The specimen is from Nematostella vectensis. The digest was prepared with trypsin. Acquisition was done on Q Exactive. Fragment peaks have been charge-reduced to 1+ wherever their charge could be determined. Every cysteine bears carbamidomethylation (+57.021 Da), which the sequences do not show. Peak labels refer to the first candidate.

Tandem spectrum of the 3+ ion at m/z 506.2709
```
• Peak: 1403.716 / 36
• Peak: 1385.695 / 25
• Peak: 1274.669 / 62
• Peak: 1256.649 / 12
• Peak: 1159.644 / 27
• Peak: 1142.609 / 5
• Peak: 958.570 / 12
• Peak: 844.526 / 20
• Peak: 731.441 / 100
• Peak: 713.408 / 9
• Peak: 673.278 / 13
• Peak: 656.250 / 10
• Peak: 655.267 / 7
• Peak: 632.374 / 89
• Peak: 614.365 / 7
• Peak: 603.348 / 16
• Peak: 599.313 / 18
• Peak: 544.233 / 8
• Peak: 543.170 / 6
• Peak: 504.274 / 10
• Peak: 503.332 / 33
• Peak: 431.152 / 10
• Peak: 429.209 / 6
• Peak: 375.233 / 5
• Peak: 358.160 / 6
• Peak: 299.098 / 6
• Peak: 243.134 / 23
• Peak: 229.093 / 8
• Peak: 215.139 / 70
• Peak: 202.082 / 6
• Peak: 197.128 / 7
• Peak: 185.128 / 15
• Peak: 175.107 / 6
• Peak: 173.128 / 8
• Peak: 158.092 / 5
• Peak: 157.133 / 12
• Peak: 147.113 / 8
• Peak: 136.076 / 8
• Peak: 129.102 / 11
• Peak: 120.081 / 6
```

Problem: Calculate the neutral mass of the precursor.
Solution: 1515.791 Da, obtained as 3 × (m/z − 1.00728).

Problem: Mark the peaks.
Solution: y1 +K at 147.113, y4 +SLR at 503.332, y5 +E at 632.374, y6 +V at 731.441, y7 +L at 844.526, y8 +N at 958.570, y10 +SN at 1159.644, y11 +D at 1274.669, y12 +E at 1403.716, b2 +LE at 243.134, b3 +D at 358.160, b6 +SNN at 673.278, y1-H2O at 129.102, y5-H2O at 614.365, y10-NH3 at 1142.609, y11-H2O at 1256.649, y12-H2O at 1385.695, b6-H2O at 655.267, b6-NH3 at 656.250, a2 at 215.139, int. SN at 202.082, int. NN at 229.093, int. SNNL at 429.209, int. DSNN at 431.152

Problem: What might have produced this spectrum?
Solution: {"LEDSNNLVESLRK": 0.99}

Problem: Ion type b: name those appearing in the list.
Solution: b2, b3 and b6.